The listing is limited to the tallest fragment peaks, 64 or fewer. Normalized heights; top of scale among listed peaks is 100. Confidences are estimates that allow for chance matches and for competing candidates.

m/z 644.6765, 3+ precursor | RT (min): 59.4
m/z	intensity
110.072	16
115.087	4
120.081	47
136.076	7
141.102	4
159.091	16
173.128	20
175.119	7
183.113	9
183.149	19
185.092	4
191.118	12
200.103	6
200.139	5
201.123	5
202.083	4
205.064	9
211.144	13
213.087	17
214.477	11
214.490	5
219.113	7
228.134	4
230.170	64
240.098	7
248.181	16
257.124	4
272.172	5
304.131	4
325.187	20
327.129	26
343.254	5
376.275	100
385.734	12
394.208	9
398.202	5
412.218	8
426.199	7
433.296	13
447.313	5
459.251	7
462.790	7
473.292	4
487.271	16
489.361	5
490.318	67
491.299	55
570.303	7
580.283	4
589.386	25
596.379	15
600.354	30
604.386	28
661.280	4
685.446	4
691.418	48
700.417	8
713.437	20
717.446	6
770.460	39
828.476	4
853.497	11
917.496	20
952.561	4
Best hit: FAPLNSWPDNVSLDK(tmt)
Match probability: 0.70
Precursor neutral mass: 1931.008 Da
Ion assignments: imm(F) at 120.081 | imm(W) at 159.091 | a2 at 191.118 | b2 at 219.113 | whole tag at 230.170 | int(PLN) at 325.187 | int(PDN) at 327.129 | y1 at 376.275 | int(PLNS) at 412.218 | int(PDNV) at 426.199 | y2-H2O at 473.292 | y2 at 491.299 | y3 at 604.386 | y4 at 691.418

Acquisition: Digestion: trypsin.